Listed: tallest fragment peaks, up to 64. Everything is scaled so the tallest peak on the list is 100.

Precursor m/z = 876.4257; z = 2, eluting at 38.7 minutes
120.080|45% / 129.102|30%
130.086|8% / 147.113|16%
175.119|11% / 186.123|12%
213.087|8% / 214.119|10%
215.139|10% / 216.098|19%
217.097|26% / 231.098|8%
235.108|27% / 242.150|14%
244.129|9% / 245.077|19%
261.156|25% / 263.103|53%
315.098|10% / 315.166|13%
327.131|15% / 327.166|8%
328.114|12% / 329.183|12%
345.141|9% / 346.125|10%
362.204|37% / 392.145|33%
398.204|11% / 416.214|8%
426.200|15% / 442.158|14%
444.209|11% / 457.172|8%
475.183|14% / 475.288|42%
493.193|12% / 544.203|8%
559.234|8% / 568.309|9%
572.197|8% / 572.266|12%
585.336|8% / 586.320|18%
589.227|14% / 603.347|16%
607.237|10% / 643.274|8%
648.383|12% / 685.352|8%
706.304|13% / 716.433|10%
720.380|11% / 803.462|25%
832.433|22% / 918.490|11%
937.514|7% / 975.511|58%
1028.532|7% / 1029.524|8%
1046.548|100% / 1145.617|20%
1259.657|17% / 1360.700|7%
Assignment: FDETNVAGDSLQLTNK
Posterior probability: 0.99
Mods: none
Formula: C74H118N20O29
Mass error: -0.3 ppm
Cleavages seen: 14 of 15
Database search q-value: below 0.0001
Precursor neutral mass: 1750.837 Da
Order not shown by the fragments: F1-D2
Peaks accounted for: 1046.548 is y10 | 975.511 is y9 | 263.103 is b2 | 120.080 is immonium F | 475.288 is y4 | 362.204 is y3 | 392.145 is b3 | 129.102 is y1-H2O | 235.108 is a2 | 261.156 is y2 | 803.462 is y7 | 1145.617 is y11 | 245.077 is internal DE | 216.098 is internal TN | 586.320 is y5-NH3 | 1259.657 is y12 | 603.347 is y5 | 147.113 is y1 | 327.131 is internal ETN-H2O | 475.183 is b4-H2O | 242.150 is internal LQ | 589.227 is b5-H2O | 706.304 is b6 | 315.166 is internal TNV | 329.183 is internal SLQ | 328.114 is internal DET-H2O | 186.123 is internal NV-CO | 493.193 is b4 | 918.490 is y8 | 444.209 is internal ETNV | 716.433 is y6 | 346.125 is internal DET | 214.119 is internal NV | 215.139 is internal LT | 607.237 is b5 | 345.141 is internal ETN | 244.129 is y2-NH3 | 585.336 is y5-H2O | 231.098 is internal ET | 130.086 is y1-NH3 | 213.087 is internal ET-H2O | 1029.524 is y10-NH3 | 1028.532 is y10-H2O | 1360.700 is y13

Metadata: Species of origin: Prevotella intermedia ATCC 25611 = DSM 20706. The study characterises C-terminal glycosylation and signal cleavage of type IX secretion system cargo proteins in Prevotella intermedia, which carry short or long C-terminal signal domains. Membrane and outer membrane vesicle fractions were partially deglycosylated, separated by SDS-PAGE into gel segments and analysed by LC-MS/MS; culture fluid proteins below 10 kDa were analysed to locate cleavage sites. Sample details: strain: ATCC 25611; medium: brain-heart infusion and tryptic soy broth with hemin, vitamin K and cysteine; time: 24 h growth. Enzymatic digestion was performed using trypsin. Which instrument? Orbitrap Fusion Lumos.